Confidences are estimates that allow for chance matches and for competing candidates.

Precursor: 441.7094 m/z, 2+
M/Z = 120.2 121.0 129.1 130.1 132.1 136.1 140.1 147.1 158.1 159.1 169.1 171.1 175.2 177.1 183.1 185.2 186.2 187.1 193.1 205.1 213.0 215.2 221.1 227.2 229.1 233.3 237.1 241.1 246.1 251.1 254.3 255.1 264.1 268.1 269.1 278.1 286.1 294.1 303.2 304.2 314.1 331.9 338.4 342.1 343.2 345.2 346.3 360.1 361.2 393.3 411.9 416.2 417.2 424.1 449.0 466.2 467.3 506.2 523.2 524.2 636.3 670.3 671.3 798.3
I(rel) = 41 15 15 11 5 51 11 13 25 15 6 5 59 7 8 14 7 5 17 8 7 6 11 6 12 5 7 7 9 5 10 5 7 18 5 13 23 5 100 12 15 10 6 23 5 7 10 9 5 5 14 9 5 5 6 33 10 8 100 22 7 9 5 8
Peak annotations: {"Imm-F": 120.2, "Imm-Y": 136.1, "y1-17": 158.1, "y1": 175.2, "a2": 185.2, "b2": 213.0, "y2-17": 229.1, "y2": 246.1, "y3-17": 286.1, "y3": 303.2, "b3-18": 342.1, "b3": 360.1, "y4": 466.2, "y4 iso1": 467.3, "y5-17": 506.2, "y5": 523.2, "y5 iso1": 524.2, "y6": 670.3}
Best candidate: [-17.0265]-QTFGYGAR
Est. probability: 99%
Formula: C40H55N11O12
Error: +1.2 ppm
Explained intensity: 58%
Cleavages seen: 6 of 7
Protein match: Activator of 90 kDa heat shock protein ATPase homolog 1 (Ahsa1, Q8BK64)
Residues: 329-336
Protein's organism: Mus musculus
Observed mass: 881.404 Da

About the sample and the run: The origin of the sample is Mus musculus. Conditions of this sample: material: spinal cord lysate; extract: SDS-PAGE gel slice, in-gel trypsin digest. The instrument in this experiment was Orbitrap Fusion Lumos. Fragment m/z values are accurate only to about 0.5.